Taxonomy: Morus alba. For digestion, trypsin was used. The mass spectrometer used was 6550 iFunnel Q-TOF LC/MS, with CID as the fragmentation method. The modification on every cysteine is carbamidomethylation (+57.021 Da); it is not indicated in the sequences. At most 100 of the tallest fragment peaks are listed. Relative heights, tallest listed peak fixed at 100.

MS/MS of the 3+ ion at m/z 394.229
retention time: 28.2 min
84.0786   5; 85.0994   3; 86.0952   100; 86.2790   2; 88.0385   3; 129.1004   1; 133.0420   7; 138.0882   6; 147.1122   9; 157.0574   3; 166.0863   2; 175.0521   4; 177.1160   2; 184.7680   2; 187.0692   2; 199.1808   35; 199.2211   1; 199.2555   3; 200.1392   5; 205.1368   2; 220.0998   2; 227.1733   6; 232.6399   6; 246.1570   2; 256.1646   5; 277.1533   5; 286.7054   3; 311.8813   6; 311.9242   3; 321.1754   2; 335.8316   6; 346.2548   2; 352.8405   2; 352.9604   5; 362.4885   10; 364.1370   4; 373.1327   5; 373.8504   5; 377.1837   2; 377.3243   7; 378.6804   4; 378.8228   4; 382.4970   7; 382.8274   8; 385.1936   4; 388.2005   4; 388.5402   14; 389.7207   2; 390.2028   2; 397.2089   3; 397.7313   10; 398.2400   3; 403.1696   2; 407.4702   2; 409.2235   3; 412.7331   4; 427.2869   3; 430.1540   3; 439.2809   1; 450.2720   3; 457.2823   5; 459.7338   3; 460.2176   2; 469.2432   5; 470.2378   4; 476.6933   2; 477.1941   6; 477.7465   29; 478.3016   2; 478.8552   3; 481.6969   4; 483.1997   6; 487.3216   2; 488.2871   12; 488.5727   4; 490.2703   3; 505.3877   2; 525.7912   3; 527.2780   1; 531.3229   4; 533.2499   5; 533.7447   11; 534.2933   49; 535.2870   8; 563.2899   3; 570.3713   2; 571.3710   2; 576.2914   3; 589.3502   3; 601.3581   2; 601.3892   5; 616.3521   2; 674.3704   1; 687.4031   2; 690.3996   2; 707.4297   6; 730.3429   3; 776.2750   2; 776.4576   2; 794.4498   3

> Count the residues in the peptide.
It contains 10 residues.

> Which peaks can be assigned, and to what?
y1 +K at 147.11, y4 +GRP at 457.28, y5 +L at 570.37, y6 +H at 707.43, y7 +S at 794.45, y7^2 at 397.73, y8^2 +C at 477.75, y9^2 +L at 534.29, b2 +IL at 227.17, y1-H2O at 129.10, y6-NH3 at 690.40, y7-H2O at 776.46, y8-NH3^2 at 469.24, a2 at 199.18, precursor-NH3^3 at 388.54, imm(K-NH3) at 84.08, imm(L/I) at 86.10, imm(C(cam)) at 133.04

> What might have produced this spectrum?
ILCSHLGRPK (fairly confident, 90%)

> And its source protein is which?
Phosphoglycerate kinase (L484_003013, W9QWX1, Morus notabilis), residues 60 to 69.

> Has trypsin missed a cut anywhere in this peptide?
Missed sites: 0.

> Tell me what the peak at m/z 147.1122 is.
mz=147.1122; ion=y1; description=the last residue (K), charge 1+

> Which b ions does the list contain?
b2.